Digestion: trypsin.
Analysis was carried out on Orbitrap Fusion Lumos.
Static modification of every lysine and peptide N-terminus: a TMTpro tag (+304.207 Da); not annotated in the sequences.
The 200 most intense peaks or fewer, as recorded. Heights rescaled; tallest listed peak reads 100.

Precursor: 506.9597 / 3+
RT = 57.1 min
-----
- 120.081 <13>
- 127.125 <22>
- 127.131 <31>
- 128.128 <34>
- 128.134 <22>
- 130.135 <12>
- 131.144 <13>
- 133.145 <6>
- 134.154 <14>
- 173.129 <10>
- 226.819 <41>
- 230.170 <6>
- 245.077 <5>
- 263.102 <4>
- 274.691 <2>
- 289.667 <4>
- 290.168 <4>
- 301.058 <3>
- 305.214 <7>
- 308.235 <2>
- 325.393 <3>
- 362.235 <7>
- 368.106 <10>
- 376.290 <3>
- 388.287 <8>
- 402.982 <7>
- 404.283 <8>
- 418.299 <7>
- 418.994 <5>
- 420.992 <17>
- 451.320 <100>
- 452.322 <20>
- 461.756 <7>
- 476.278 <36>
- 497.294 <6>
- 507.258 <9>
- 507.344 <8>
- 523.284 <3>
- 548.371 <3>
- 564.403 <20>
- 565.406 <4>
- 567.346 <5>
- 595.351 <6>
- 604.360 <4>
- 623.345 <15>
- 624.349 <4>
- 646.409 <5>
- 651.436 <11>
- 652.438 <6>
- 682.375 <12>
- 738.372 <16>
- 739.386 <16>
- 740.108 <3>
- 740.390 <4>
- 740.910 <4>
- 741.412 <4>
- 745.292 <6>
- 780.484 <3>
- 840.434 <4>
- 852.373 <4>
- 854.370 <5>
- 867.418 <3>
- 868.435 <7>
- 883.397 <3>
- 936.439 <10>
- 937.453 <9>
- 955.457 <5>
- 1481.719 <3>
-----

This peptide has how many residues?
Number of residues: 8.

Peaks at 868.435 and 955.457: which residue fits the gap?
The gap amounts to 87.022; the matching residue is serine (S) at residue mass 87.032.

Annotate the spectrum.
451.320 = y1; 128.128 = reporter ion; 127.131 = reporter ion; 127.125 = reporter ion; 128.134 = reporter ion; 452.322 = y1 13C; 564.403 = y2; 739.386 = b4; 134.154 = reporter ion; 131.144 = reporter ion; 682.375 = b3; 130.135 = reporter ion; 651.436 = y3; 404.283 = b1; 305.214 = tag ion; 868.435 = b5; 133.145 = reporter ion; 652.438 = y3 13C; 567.346 = b2; 955.457 = b6; 740.390 = b4 13C; 565.406 = y2 13C; 780.484 = y4; 376.290 = a1

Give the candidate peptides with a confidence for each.
VYDGESLK
Match confidence: firm

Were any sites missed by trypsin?
None were missed.

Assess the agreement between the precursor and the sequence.
Computed m/z 506.9602, giving -0.9 ppm error.

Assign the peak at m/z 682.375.
The identity of the m/z 682.375 peak is b3: the first 3 residues (VYD), charge 1+.